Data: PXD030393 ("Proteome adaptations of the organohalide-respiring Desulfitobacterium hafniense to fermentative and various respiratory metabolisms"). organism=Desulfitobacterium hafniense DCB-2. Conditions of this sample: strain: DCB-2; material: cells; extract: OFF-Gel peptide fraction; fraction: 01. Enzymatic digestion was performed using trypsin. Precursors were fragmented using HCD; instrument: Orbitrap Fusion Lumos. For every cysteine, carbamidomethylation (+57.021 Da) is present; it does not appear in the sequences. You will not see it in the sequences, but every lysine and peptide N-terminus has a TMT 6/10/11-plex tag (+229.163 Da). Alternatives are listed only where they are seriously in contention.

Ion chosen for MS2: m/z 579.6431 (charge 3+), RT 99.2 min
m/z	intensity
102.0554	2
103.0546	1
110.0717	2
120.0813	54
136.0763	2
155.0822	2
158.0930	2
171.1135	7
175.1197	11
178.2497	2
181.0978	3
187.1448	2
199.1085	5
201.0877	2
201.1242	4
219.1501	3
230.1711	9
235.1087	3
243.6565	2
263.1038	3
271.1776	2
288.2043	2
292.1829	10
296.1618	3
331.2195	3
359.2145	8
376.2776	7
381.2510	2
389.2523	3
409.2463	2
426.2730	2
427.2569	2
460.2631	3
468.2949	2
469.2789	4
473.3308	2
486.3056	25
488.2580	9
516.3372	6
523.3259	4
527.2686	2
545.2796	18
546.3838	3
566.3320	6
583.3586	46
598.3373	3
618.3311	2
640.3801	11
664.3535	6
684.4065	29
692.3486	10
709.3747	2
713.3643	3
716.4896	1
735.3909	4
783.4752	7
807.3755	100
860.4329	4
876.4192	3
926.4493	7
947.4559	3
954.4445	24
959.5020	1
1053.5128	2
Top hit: EEGFDFVTPPTIR
Probability correct: 0.99
Chemical formula: C77[13C]4H122N17[15N]O24; Theoretical neutral mass: 1735.8984 Da; Bond coverage: 12 of 12; Observed mass: 1735.907 Da; Stretches of unproven order: none
What each peak is: 102.06 Imm-E; 120.08 Imm-F; 158.09 y1-NH3+; 171.11 internal TP-CO; 175.12 y1+; 181.10 internal TP-H2O; 199.11 internal TP; 201.12 internal VT; 230.17 whole tag; 235.11 internal FD-CO; 243.66 y4++; 263.10 internal FD; 271.18 y2-NH3+; 288.20 y2+; 292.18 y5++; 296.16 internal TPP; 331.22 a1+; 359.21 b1+; 389.25 y3+; 409.25 internal PPTI; 460.26 a2+; 468.29 y4-H2O+; 469.28 y4-NH3+; 486.31 y4+; 488.26 b2+; 527.27 b3-H2O+; 545.28 b3+; 566.33 y5-NH3+; 583.36 y5+; 664.35 a4+; 684.41 y6+; 692.35 b4+; 783.48 y7+; 807.38 b5+; 926.45 a6+; 954.44 b6+; 1053.51 b7+